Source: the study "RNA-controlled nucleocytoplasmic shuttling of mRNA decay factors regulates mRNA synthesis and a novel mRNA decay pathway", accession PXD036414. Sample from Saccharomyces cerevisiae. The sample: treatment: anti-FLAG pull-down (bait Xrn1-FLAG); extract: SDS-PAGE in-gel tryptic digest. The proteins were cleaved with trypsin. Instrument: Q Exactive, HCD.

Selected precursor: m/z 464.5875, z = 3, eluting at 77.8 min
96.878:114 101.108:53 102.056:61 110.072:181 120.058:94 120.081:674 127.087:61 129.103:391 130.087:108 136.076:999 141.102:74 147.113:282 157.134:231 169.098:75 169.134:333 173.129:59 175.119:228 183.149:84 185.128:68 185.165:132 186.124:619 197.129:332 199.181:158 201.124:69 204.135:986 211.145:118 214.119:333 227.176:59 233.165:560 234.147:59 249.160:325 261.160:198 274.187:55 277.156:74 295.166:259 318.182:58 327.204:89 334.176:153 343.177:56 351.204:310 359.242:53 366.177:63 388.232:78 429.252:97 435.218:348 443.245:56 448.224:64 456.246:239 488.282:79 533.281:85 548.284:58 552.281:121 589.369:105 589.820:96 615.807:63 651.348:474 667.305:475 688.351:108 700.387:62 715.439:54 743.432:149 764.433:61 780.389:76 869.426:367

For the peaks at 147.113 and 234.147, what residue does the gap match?
The gap equals 87.034 and corresponds to serine (S), which has a residue mass of 87.032.

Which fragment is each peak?
147.11 is y1+, 234.15 is y2+, 548.28 is y4+, 343.18 is y5++, 869.43 is y7+, 435.22 is y7++, 533.28 is y9++, 589.82 is y10++, 214.12 is b2+, 327.20 is b3+, 129.10 is y1-H2O+, 130.09 is y1-NH3+, 334.18 is y5-H2O++, 186.12 is a2+, 101.11 is Imm-K, 110.07 is Imm-H

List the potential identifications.
NVIPVPSHWQSK - 99%
Probably mixed in: YLYEIAR (2+), giving 175.12 is y1+, 277.16 is b2+, 359.24 is y3+, 488.28 is y4+, 651.35 is y5+, 764.43 is y6+